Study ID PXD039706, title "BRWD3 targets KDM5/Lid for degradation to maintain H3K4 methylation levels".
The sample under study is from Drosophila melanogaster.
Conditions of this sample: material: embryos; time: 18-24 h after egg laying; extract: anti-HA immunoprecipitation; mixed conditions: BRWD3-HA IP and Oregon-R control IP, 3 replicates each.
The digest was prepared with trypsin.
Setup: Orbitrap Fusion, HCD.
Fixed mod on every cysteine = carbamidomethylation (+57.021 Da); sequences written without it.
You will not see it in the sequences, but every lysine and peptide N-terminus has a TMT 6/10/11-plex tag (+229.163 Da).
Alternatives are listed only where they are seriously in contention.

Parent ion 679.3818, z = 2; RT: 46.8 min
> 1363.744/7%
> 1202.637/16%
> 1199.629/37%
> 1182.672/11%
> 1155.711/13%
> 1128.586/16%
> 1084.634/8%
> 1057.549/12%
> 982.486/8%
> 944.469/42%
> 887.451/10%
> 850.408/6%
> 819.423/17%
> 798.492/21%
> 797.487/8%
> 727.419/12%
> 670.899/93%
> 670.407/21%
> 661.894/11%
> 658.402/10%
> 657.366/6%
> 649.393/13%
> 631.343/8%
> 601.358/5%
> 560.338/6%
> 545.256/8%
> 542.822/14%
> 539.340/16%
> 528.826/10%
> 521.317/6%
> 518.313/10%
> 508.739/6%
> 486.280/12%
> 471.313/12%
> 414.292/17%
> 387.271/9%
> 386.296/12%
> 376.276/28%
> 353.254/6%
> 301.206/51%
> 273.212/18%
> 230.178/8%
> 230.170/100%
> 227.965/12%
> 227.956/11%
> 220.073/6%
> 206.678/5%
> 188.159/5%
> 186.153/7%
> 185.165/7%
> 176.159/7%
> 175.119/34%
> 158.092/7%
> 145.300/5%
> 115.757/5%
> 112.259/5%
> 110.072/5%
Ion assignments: 376.276 y1+ | 539.340 y2+ | 727.419 y4+ | 887.451 y5+ | 944.469 y6+ | 1057.549 y7+ | 301.206 b1+ | 414.292 b2+ | 471.313 b3+ | 631.343 b4+ | 819.423 b6+ | 982.486 b7+ | 273.212 a1+ | 386.296 a2+ | 230.170 whole tag
Peptide matches:
  AIGCSTYK, firm, 99%
Mods: only the fixed ones | Elemental formula: C54[13C]8H102N12[15N]2O17S | Mass error: +1.0 ppm | Explained intensity: 41% | Backbone bonds with an ion: 6 of 7 | Protein's organism: Drosophila melanogaster | Measured neutral mass: 1356.749 Da | Order not fixed by the main ion series: S5-T6